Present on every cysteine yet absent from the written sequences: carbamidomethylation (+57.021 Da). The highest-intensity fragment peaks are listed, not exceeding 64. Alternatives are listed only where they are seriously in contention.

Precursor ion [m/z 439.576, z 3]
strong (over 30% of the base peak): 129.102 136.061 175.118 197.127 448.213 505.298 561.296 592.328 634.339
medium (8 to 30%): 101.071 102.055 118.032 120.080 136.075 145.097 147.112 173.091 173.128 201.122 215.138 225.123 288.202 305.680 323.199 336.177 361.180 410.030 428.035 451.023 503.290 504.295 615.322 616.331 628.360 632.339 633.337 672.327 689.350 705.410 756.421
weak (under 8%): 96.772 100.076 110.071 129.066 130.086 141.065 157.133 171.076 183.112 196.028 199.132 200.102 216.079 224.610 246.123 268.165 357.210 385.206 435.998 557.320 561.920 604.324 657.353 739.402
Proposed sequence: VKEVTAQLSGER
Reliability: 0.99
Other contenders: nothing close
Mods: none
Monoisotopic mass: 1315.7096 Da
Intensity explained: 34%
Backbone bonds with an ion: 7 of 11
Neutral mass: 1315.706 Da
Order not shown by the fragments: V1-E3, V4-T5, G10-E11
Fragment annotation: 101.071: imm Q, 102.055: imm E, 175.118: y1, 224.610: y4++, 305.680: b6-H2O++, 336.177: y6-H2O++, 357.210: b3, 361.180: y3, 448.213: y4, 557.320: b5, 561.296: y5, 628.360: b6, 672.327: y6-NH3, 689.350: y6, 739.402: b7-NH3, 756.421: b7

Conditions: Conditions of this sample: organism: Synechococcus; treatment: cyanophage infection. The protein sample was treated with trypsin for digestion. Instrument: Q Exactive; fragmentation: HCD.